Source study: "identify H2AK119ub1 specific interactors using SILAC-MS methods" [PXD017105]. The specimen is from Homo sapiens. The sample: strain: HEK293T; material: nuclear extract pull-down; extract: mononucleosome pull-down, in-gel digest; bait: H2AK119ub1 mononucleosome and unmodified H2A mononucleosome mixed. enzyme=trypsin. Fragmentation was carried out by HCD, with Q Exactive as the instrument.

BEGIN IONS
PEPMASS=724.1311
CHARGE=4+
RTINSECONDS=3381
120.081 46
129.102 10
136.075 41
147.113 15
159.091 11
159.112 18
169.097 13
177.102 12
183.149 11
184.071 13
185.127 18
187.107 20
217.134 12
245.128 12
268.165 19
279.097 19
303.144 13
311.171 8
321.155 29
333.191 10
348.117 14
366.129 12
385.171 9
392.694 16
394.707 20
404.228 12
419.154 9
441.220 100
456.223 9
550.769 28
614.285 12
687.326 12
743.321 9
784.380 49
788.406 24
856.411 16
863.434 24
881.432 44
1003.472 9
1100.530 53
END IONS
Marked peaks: y1+ +R(+10) at 185.127; y6+ at 687.326; y7+ +P at 784.380; y7++ at 392.694; y8+ +P at 881.432; y8++ at 441.220; b2+ +VS at 187.107; b2-H2O+ at 169.097; b3-H2O+ at 268.165; a2+ at 159.112
Interpretation: VSVAAGSEEDHK(+8)LGTLSLPLPPAQTSDR(+10)
P(correct): 0.60
Could also be: -
Observed mass: 2892.495 Da